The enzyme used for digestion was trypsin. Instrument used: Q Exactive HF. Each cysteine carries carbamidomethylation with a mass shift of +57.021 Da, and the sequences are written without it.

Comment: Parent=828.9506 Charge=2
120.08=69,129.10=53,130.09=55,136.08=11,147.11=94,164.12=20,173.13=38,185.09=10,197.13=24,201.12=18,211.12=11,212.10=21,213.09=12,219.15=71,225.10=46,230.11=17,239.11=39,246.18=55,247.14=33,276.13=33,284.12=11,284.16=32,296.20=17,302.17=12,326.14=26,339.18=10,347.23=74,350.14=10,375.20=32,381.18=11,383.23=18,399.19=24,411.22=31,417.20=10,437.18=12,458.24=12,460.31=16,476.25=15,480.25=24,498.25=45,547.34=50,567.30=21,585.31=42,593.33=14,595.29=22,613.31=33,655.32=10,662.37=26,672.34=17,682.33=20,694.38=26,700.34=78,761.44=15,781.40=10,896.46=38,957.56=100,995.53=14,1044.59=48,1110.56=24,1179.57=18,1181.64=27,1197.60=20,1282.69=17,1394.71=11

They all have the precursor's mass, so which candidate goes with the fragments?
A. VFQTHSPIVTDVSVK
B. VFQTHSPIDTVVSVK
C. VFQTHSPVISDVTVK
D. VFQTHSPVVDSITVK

D
In terms of matched b and y ions, the counts are 11 for A, 11 for B, 14 for C and 20 for D.

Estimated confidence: very strong, 99%
Marked peaks:
y9	957.56
y1	147.11
b6	700.34
y3	347.23
a2	219.15
imm(F)	120.08
y1-17	130.09
y2	246.18
y1-18	129.10
y5	547.34
y10	1044.59
int(HS)	225.10
int(PVVDS)	498.25
a5	585.31
int(TH)	239.11
int(SI-28)	173.13
b8	896.46
b2	247.14
int(FQ)	276.13
b5	613.31
int(SPV)	284.16
b3	375.20
int(PVVD)	411.22
y11	1181.64
int(THS)	326.14
y6	662.37
b10	1110.56
int(PV)	197.13
b5-18	595.29
int(QT-18)	212.10
b11	1197.60
b6-18	682.33
b11-18	1179.57
int(SPVV)	383.23
int(SI)	201.12
y12	1282.69
int(QT)	230.11
a6	672.34
int(PVV)	296.20
y4	460.31
y7	761.44
b4	476.25
b9	995.53
b4-18	458.24
int(SIT)	302.17
int(TH-28)	211.12
b13-17	1394.71
int(SP)	185.09
int(DSIT)	417.20